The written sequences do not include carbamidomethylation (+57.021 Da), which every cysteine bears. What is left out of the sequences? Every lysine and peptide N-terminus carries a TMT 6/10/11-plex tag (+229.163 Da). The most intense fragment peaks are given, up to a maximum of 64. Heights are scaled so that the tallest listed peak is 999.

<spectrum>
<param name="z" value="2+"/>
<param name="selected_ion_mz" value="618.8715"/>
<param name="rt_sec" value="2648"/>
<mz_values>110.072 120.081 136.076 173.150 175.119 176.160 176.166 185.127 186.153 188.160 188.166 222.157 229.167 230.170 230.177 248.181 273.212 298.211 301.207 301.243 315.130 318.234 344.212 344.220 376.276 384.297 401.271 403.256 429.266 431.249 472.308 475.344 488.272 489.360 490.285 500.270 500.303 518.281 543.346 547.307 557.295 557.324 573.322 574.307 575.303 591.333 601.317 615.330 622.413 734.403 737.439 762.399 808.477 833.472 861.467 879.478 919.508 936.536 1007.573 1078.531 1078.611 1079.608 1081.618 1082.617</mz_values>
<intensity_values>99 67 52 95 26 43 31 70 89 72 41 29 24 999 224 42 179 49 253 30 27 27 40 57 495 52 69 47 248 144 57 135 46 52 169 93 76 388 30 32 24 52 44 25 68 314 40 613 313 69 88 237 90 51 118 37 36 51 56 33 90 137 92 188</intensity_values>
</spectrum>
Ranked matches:
1) AQADFVK	firm, 99%
Precursor error: +0.4 ppm
Share of listed intensity explained: 56%
Backbone bonds with an ion: 6 of 6
Protein match: Leucine-rich repeat and WD repeat-containing protein 1 (LRWD1, Q9UFC0)
Species: Homo sapiens
Measured neutral mass: 1235.728 Da
Residues the ladder does not order: none
Labelled peaks: 120.081 -> imm F, 230.170 -> intact tag, 273.212 -> a1, 301.207 -> b1, 315.130 -> internal QAD, 376.276 -> y1, 401.271 -> a2, 429.266 -> b2, 472.308 -> a3, 475.344 -> y2, 500.303 -> b3, 615.330 -> b4, 622.413 -> y3, 734.403 -> a5, 737.439 -> y4, 762.399 -> b5, 808.477 -> y5, 833.472 -> a6, 861.467 -> b6, 919.508 -> y6-NH3, 936.536 -> y6

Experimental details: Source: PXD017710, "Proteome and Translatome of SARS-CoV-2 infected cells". Taxonomy: Homo sapiens. The sample: run type: fraction series; material: cells; fraction: 4. Digestion of the proteins employed trypsin. Recorded with HCD fragmentation (instrument: Q Exactive HF).